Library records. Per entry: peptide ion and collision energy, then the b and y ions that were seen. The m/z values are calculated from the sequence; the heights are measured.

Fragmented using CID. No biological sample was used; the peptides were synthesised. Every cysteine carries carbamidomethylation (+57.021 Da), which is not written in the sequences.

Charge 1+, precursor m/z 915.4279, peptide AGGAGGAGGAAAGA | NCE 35
```
m/z 442.204 abundance 40 ann b7+
m/z 474.231 abundance 90 ann y7+
m/z 499.226 abundance 30 ann b8+
m/z 545.268 abundance 60 ann y8+
m/z 556.247 abundance 50 ann b9+
m/z 602.289 abundance 50 ann y9+
m/z 627.284 abundance 210 ann b10+
m/z 659.311 abundance 120 ann y10+
m/z 698.322 abundance 470 ann b11+
m/z 730.348 abundance 70 ann y11+
m/z 769.359 abundance 999 ann b12+
m/z 787.369 abundance 170 ann y12+
m/z 826.380 abundance 300 ann b13+
m/z 844.391 abundance 50 ann y13+
```

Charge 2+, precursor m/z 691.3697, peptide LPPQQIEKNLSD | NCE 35
```
m/z 211.144 abundance 20 ann b2+
m/z 221.077 abundance 20 ann y2+
m/z 436.255 abundance 30 ann b4+
m/z 448.204 abundance 10 ann y4+
m/z 467.771 abundance 40 ann b8++
m/z 524.793 abundance 60 ann b9++
m/z 537.775 abundance 20 ann y9++
m/z 564.314 abundance 150 ann b5+
m/z 576.299 abundance 70 ann y5+
m/z 581.335 abundance 200 ann b10++
m/z 586.301 abundance 270 ann y10++
m/z 624.851 abundance 110 ann b11++
m/z 634.828 abundance 999 ann y11++
m/z 677.398 abundance 110 ann b6+
m/z 705.341 abundance 60 ann y6+
m/z 806.441 abundance 170 ann b7+
m/z 818.425 abundance 70 ann y7+
m/z 934.536 abundance 90 ann b8+
m/z 946.484 abundance 40 ann y8+
m/z 1048.579 abundance 40 ann b9+
m/z 1074.543 abundance 10 ann y9+
m/z 1161.663 abundance 60 ann b10+
m/z 1171.595 abundance 370 ann y10+
```

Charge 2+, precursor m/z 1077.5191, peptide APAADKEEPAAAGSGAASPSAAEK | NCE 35
```
m/z 347.193 abundance 10 ann y3+
m/z 418.230 abundance 20 ann y4+
m/z 426.198 abundance 60 ann b5+
m/z 505.262 abundance 20 ann y5+
m/z 554.293 abundance 70 ann b6+
m/z 602.314 abundance 240 ann y6+
m/z 671.833 abundance 20 ann y16++
m/z 683.336 abundance 80 ann b7+
m/z 689.346 abundance 180 ann y7+
m/z 697.831 abundance 30 ann b16++
m/z 760.384 abundance 120 ann y8+
m/z 776.866 abundance 20 ann b18++
m/z 812.378 abundance 460 ann b8+
m/z 825.392 abundance 10 ann b19++
m/z 831.421 abundance 70 ann y9+
m/z 864.924 abundance 320 ann y19++
m/z 888.442 abundance 380 ann y10+
m/z 904.427 abundance 20 ann b21++
m/z 909.431 abundance 20 ann b9+
m/z 922.437 abundance 60 ann y20++
m/z 939.945 abundance 30 ann b22++
m/z 957.956 abundance 260 ann y21++
m/z 975.474 abundance 80 ann y11+
m/z 980.468 abundance 110 ann b10+
m/z 993.474 abundance 190 ann y22++
m/z 1004.466 abundance 160 ann b23++
m/z 1032.496 abundance 330 ann y12+
m/z 1042.000 abundance 50 ann y23++
m/z 1051.505 abundance 150 ann b11+
m/z 1103.533 abundance 240 ann y13+
m/z 1122.543 abundance 180 ann b12+
m/z 1174.570 abundance 160 ann y14+
m/z 1179.564 abundance 50 ann b13+
m/z 1245.607 abundance 30 ann y15+
m/z 1266.596 abundance 70 ann b14+
m/z 1323.618 abundance 40 ann b15+
m/z 1342.660 abundance 999 ann y16+
m/z 1394.655 abundance 90 ann b16+
m/z 1465.692 abundance 170 ann b17+
m/z 1471.702 abundance 210 ann y17+
m/z 1552.724 abundance 240 ann b18+
m/z 1600.745 abundance 150 ann y18+
m/z 1728.840 abundance 50 ann y19+
m/z 1736.809 abundance 20 ann b20+
m/z 1807.846 abundance 30 ann b21+
m/z 1843.867 abundance 20 ann y20+
m/z 1878.883 abundance 20 ann b22+
```

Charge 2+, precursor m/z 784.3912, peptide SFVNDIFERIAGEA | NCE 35
```
m/z 235.108 abundance 20 ann b2+
m/z 276.119 abundance 60 ann y3+
m/z 334.176 abundance 10 ann b3+
m/z 347.156 abundance 70 ann y4+
m/z 448.219 abundance 20 ann b4+
m/z 460.240 abundance 40 ann y5+
m/z 554.775 abundance 30 ann b9++
m/z 563.246 abundance 60 ann b5+
m/z 611.317 abundance 60 ann b10++
m/z 616.341 abundance 150 ann y6+
m/z 617.807 abundance 40 ann y11++
m/z 646.835 abundance 270 ann b11++
m/z 667.341 abundance 110 ann y12++
m/z 675.346 abundance 150 ann b12++
m/z 676.330 abundance 70 ann b6+
m/z 739.867 abundance 999 ann b13++
m/z 740.875 abundance 689 ann y13++
m/z 745.384 abundance 140 ann y7+
m/z 823.398 abundance 40 ann b7+
m/z 892.452 abundance 200 ann y8+
m/z 952.441 abundance 80 ann b8+
m/z 1005.536 abundance 70 ann y9+
m/z 1108.542 abundance 110 ann b9+
m/z 1120.563 abundance 40 ann y10+
m/z 1221.626 abundance 260 ann b10+
m/z 1234.606 abundance 60 ann y11+
m/z 1292.663 abundance 509 ann b11+
m/z 1333.675 abundance 30 ann y12+
m/z 1349.685 abundance 110 ann b12+
```